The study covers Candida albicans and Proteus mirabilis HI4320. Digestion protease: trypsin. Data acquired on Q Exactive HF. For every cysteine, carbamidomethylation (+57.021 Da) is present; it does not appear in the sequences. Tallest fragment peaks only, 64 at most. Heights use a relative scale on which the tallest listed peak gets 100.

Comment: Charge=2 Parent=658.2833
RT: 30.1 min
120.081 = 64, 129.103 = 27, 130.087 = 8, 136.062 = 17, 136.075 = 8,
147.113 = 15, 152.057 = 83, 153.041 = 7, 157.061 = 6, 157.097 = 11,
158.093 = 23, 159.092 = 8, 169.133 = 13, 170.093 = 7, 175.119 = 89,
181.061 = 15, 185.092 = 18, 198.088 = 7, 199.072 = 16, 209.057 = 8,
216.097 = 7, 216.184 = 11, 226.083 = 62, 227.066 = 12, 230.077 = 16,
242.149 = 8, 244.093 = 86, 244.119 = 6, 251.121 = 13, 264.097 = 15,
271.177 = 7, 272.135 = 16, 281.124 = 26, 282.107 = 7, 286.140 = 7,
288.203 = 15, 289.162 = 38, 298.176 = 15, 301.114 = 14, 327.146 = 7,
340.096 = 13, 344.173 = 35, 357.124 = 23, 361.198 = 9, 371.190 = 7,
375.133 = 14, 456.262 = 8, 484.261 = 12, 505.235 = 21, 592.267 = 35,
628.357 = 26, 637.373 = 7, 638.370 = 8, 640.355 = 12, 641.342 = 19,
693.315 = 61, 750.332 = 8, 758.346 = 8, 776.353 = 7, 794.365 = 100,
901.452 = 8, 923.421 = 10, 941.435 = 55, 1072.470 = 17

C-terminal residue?
Residue: arginine (R).

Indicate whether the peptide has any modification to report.
No reportable modification.

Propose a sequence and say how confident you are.
ENMFTTSSENR [99%]

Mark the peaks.
immonium F = 120.081; y1-NH3 = 158.093; y1 = 175.119; a2 = 216.097; b2-H2O = 226.083; b2-NH3 = 227.066; b2 = 244.093; y2-NH3 = 272.135; y2 = 289.162; b3-H2O = 357.124; b3 = 375.133; y4 = 505.235; y5 = 592.267; y6 = 693.315; y7-H2O = 776.353; y7 = 794.365; y8-H2O = 923.421; y8 = 941.435; y9 = 1072.470